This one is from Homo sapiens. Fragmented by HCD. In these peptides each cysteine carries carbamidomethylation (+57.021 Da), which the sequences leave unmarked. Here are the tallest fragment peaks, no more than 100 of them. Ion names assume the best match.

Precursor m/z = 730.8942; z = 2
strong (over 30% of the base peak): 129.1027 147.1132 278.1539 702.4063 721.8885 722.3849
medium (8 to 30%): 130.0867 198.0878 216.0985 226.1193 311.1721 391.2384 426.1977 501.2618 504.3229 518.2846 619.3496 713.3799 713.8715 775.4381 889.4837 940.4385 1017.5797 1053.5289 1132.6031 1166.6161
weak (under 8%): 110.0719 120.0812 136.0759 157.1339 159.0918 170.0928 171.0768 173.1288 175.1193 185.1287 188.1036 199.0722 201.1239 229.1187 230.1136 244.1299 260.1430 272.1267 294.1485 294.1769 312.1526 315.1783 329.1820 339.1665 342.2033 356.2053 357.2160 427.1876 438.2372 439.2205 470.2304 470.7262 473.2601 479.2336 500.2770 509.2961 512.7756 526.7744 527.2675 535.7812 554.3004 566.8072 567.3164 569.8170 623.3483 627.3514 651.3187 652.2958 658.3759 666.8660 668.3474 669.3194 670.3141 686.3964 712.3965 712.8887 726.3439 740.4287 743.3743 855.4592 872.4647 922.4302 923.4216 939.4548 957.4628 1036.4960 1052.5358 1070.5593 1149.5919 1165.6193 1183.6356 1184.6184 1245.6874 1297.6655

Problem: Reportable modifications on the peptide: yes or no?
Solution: No, there is none to report.

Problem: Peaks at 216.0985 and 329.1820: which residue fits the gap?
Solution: A gap of 113.0835 fits leucine or isoleucine (L/I), residue mass 113.0841.

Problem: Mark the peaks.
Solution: 147.1132 is y1 +K; 278.1539 is y2 +M; 391.2384 is y3 +L; 504.3229 is y4 +L; 619.3496 is y5 +D; 775.4381 is y7 +GV; 889.4837 is y8 +N; 1017.5797 is y9 +K; 509.2961 is y9^2; 1132.6031 is y10 +D; 566.8072 is y10^2; 1245.6874 is y11 +L; 623.3483 is y11^2; 666.8660 is y12^2 +S; 216.0985 is b2 +QS; 329.1820 is b3 +L; 743.3743 is b7; 957.4628 is b9 +VD; 479.2336 is b9^2; 1070.5593 is b10 +L; 535.7812 is b10^2; 1183.6356 is b11 +L; 129.1027 is y1-H2O; 130.0867 is y1-NH3; 260.1430 is y2-H2O; 872.4647 is y8-NH3; 198.0878 is b2-H2O; 199.0722 is b2-NH3; 311.1721 is b3-H2O; 312.1526 is b3-NH3; 426.1977 is b4-H2O; 427.1876 is b4-NH3; 554.3004 is b5-H2O; 669.3194 is b6-NH3; 726.3439 is b7-NH3; 939.4548 is b9-H2O; 940.4385 is b9-NH3; 470.2304 is b9-H2O^2; 470.7262 is b9-NH3^2; 1052.5358 is b10-H2O; 1053.5289 is b10-NH3; 526.7744 is b10-H2O^2; 527.2675 is b10-NH3^2; 1165.6193 is b11-H2O; 1166.6161 is b11-NH3; 188.1036 is a2; 721.8885 is parent-H2O^2; 722.3849 is parent-NH3^2; 173.1288 is int SL-CO; 201.1239 is int SL; 229.1187 is int LD; 244.1299 is int DK; 272.1267 is int GVD; 342.2033 is int DLL; 357.2160 is int LDK

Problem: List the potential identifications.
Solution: QSLDKNGVDLLMK
Assignment confidence: almost certain